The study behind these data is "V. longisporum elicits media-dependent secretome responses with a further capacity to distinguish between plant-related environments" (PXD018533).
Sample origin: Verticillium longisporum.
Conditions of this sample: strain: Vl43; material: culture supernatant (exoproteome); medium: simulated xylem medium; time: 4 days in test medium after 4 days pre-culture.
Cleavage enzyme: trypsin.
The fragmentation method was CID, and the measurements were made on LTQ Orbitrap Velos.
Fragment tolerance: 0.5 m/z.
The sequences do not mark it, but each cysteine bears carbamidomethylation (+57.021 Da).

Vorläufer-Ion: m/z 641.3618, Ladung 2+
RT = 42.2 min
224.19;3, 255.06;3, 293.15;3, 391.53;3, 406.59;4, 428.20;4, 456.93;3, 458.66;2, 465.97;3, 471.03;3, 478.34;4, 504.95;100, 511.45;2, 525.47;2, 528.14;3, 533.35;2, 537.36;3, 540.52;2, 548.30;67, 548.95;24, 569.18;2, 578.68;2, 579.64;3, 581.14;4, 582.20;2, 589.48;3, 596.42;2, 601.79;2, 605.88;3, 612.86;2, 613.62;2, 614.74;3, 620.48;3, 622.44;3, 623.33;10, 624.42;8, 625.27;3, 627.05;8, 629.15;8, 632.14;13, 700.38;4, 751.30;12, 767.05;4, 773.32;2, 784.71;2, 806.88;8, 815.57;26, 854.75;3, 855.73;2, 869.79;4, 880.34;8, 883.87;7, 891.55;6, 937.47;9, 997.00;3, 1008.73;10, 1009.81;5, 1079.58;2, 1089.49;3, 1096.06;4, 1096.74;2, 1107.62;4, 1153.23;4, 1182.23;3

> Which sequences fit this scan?
SVSPGPGELIGLR [0.99]

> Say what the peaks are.
y6 = 700.38; y10 = 1008.73; y10^2+ = 504.95; y11^2+ +S = 548.30; b5 = 428.20; b10 = 937.47; b12 +GL = 1107.62; a12 = 1079.58; p-H2O^2+ = 632.14; y10 13C = 1009.81

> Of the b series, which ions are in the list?
b5, b10 and b12.

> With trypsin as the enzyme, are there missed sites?
Missed sites: 0.